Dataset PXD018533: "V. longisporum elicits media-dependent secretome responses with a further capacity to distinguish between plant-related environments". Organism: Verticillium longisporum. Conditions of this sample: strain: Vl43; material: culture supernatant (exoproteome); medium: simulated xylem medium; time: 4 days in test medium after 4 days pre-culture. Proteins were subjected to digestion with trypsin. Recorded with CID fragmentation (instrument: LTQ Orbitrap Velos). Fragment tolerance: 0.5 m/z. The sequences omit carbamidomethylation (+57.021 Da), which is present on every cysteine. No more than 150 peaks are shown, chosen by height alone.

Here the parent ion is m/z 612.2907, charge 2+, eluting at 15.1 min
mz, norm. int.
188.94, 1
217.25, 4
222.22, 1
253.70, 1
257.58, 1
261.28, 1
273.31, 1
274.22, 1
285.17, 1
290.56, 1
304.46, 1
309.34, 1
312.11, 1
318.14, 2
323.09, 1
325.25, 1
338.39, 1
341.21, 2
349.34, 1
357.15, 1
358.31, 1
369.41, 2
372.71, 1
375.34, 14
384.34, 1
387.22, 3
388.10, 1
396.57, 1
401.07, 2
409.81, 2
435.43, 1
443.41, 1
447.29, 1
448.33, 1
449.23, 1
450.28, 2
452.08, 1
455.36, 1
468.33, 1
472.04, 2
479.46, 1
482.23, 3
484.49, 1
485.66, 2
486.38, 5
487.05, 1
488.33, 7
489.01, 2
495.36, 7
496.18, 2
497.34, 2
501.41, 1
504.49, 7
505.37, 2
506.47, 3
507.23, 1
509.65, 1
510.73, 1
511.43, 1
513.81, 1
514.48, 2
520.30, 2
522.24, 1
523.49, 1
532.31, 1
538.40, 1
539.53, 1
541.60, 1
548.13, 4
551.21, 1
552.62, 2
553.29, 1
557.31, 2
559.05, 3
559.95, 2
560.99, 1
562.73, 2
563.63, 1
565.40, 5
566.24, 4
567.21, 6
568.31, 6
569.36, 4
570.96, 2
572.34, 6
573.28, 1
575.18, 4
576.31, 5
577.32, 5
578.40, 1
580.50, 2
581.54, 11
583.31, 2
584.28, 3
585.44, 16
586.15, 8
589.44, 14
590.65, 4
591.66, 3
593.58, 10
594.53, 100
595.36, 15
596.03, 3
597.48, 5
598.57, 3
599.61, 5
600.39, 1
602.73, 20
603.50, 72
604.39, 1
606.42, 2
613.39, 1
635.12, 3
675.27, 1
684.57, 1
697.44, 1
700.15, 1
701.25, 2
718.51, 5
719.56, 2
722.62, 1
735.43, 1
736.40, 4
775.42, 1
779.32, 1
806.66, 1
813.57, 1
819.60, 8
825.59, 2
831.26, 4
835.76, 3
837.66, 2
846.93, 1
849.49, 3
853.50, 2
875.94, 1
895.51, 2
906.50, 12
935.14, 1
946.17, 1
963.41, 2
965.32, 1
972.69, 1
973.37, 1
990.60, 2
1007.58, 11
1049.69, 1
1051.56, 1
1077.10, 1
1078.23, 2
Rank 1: TDTSTETLNNK 99%
PTMs: none
Chemical formula: C48H82N14O23
Matched intensity: 30%
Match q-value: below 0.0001
Ion assignments: 217.25: b2; 318.14: b3; 375.34: y3; 387.22: b4-H2O; 388.10: b4-H2O M+1; 504.49: y9++; 572.34: y5-NH3; 573.28: y5-NH3 M+1; 589.44: y5; 603.50: p-H2O++; 718.51: y6; 719.56: y6 M+1; 736.40: b7; 819.60: y7; 849.49: b8; 906.50: y8; 990.60: y9-NH3; 1007.58: y9